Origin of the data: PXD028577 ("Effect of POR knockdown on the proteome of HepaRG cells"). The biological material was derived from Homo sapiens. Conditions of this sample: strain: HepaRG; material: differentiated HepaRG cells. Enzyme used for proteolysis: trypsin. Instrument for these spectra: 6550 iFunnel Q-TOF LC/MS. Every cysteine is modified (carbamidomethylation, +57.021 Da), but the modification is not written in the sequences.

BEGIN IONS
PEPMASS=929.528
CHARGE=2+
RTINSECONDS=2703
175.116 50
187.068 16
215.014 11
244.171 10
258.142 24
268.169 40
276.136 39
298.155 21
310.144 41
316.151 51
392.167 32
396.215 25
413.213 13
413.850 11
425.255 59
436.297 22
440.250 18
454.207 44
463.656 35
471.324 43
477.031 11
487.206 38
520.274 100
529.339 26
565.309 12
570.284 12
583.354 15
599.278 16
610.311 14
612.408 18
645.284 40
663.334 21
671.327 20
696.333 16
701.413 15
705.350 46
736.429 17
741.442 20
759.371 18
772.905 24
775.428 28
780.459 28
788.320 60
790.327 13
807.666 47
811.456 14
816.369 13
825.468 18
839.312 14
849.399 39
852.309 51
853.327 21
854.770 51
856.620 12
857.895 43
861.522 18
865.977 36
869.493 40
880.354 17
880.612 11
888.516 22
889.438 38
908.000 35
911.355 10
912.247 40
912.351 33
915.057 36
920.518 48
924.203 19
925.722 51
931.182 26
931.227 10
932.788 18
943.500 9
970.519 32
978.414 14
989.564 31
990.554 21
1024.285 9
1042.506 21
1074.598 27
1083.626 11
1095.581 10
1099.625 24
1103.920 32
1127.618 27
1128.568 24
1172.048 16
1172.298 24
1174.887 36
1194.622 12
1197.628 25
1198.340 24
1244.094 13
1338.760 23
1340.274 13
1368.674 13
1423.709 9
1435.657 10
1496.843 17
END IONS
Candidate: KFSLDALITHVLPFEK
Conf.: 90%
Mods: none | Elemental formula: C89H140N20O23 | Monoisotopic mass: 1857.0400 Da | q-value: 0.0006 | Precursor neutral mass: 1857.041 Da | Stretches of unproven order: K1-L7, H10-L12, P13-K16
Annotation: 520.274 y4, 869.493 y7, 970.519 y8, 1083.626 y9, 775.428 b7, 888.516 b8, 989.564 b9, 1338.760 b12, 258.142 y2-H2O, 920.518 precursor-H2O^2+